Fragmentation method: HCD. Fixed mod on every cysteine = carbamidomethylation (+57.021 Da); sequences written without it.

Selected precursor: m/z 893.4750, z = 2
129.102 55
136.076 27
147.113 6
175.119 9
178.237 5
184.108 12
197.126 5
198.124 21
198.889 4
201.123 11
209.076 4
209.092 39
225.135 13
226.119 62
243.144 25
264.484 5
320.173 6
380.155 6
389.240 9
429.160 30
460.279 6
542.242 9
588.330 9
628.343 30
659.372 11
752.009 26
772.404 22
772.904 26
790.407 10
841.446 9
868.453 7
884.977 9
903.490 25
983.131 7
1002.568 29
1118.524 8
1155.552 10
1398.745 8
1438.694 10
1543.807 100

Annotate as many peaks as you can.
y1 = 147.11 | y3 = 389.24 | y4 = 460.28 | y5 = 588.33 | y6 = 659.37 | y7 = 790.41 | y8 = 903.49 | y9 = 1002.57 | y14 = 1543.81 | y14^2 = 772.40 | b2 = 243.14 | y1-H2O = 129.10 | b2-H2O = 225.14 | b2-NH3 = 226.12 | precursor-NH3^2 = 884.98 | int(PTDD) = 429.16 | int(PTDDI) = 542.24 | y14^2+i = 772.90

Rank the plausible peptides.
NKPTDDIVLMAQALEK (high)

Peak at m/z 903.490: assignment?
The signal at m/z 903.490 is annotated y8: the last 8 residues (LMAQALEK), charge 1+.

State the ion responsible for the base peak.
The ion observed at m/z 1543.807 is y14. It represents the last 14 residues (PTDDIVLMAQALEK), charge 1+.

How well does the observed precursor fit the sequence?
The calculated value is m/z 893.4744, and the resulting error is +0.7 ppm.